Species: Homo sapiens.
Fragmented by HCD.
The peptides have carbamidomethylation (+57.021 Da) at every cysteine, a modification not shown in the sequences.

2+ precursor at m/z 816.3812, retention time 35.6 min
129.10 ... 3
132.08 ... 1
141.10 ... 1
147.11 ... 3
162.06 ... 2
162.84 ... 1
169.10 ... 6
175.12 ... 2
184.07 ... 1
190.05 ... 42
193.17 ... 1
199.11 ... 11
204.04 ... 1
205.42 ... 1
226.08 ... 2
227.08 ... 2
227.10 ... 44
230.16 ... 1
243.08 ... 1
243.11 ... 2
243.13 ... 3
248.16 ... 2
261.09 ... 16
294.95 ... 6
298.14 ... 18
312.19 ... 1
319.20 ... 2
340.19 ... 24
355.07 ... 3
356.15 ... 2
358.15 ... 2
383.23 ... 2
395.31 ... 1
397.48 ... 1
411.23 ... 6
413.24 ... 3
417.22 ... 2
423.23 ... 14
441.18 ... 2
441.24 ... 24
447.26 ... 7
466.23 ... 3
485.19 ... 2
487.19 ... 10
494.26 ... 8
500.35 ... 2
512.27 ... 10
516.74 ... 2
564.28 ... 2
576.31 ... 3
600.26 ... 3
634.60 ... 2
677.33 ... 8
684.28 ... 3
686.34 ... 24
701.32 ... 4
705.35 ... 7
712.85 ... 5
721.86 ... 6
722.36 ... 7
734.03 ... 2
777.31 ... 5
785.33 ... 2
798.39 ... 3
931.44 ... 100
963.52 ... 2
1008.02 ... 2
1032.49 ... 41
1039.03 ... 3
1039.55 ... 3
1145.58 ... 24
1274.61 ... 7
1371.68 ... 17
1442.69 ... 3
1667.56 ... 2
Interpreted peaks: 147.11 [y1+], 248.16 [y2+], 319.20 [y3+], 447.26 [y4+], 576.31 [y5+], 705.35 [y6+], 931.44 [y8+], 466.23 [y8++], 1032.49 [y9+], 516.74 [y9++], 1145.58 [y10+], 1274.61 [y11+], 1371.68 [y12+], 686.34 [y12++], 1442.69 [y13+], 721.86 [y13++], 190.05 [b1+], 261.09 [b2+], 358.15 [b3+], 487.19 [b4+], 600.26 [b5+], 701.32 [b6+], 798.39 [b7+], 129.10 [y1-H2O+], 564.28 [y10-H2O++], 677.33 [y12-H2O++], 712.85 [y13-H2O++], 243.08 [b2-H2O+], 162.06 [a1+], 141.10 [internal AP-CO], 169.10 [internal AP], 199.11 [internal TP], 227.10 [internal PE], 243.13 [internal EL], 298.14 [internal APE], 312.19 [internal LTP], 340.19 [internal PEL], 356.15 [internal PEE], 411.23 [internal APEL], 441.24 [internal PELT], 485.19 [internal PEEE], 684.28 [internal PEEEQA], 722.36 [y13++ 13C]
Shortlist:
1. [Acetyl]-M[Oxidation]APELTPEEEQATK [firm, 99%]
PTMs: acetylation on the N-terminus and oxidation on M1
Precursor error: +5.0 ppm
Backbone bonds with an ion: 13 of 13
Protein's organism: Homo sapiens
Measured neutral mass: 1630.748 Da
Residues whose order the peaks leave open: none